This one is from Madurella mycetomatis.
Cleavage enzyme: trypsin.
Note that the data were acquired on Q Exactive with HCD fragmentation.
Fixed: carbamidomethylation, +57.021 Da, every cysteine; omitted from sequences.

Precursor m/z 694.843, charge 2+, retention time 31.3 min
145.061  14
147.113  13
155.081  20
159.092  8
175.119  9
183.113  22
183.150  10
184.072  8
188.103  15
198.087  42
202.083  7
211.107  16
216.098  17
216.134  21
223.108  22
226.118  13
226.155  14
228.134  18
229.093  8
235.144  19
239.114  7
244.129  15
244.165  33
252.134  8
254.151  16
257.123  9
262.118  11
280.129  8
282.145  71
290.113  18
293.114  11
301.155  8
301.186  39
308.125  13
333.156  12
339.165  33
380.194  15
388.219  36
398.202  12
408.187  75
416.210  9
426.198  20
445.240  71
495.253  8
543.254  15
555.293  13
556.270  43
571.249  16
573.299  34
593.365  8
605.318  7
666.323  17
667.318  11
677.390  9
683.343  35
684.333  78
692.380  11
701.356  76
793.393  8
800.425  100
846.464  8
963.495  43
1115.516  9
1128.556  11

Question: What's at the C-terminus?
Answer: Lysine [K].

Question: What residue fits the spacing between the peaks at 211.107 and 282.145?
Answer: Between the peaks lies a gap of 71.038, matching alanine (A), for which the residue mass is 71.037.

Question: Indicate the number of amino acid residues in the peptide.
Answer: Its length is 14 residues.

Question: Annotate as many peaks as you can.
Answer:
| m/z | ion |
|---|---|
| 145.06 | GS internal |
| 147.11 | y1 |
| 155.08 | GP internal |
| 183.11 | a2 |
| 184.07 | GSG-H2O internal |
| 198.09 | AGS-H2O internal |
| 202.08 | GSG internal |
| 211.11 | b2 |
| 216.10 | AGS internal |
| 226.16 | y2-H2O |
| 228.13 | VQ internal |
| 244.17 | y2 |
| 254.15 | a3 |
| 257.12 | QQ internal |
| 282.15 | b3 |
| 290.11 | GSY-H2O internal |
| 301.19 | y3 |
| 308.13 | GSY internal |
| 339.17 | b4 |
| 388.22 | y4 |
| 398.20 | a5 |
| 408.19 | b5-H2O |
| 426.20 | b5 |
| 445.24 | y5 |
| 555.29 | y6-H2O |
| 556.27 | y6-NH3 |
| 571.25 | b6-H2O |
| 573.30 | y6 |
| 683.34 | y7-H2O |
| 684.33 | y7-NH3 |
| 701.36 | y7 |
| 800.43 | y8 |
| 963.50 | y9 |

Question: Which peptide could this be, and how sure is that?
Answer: (pyro)-QVAGSYVQQGSGPK, confident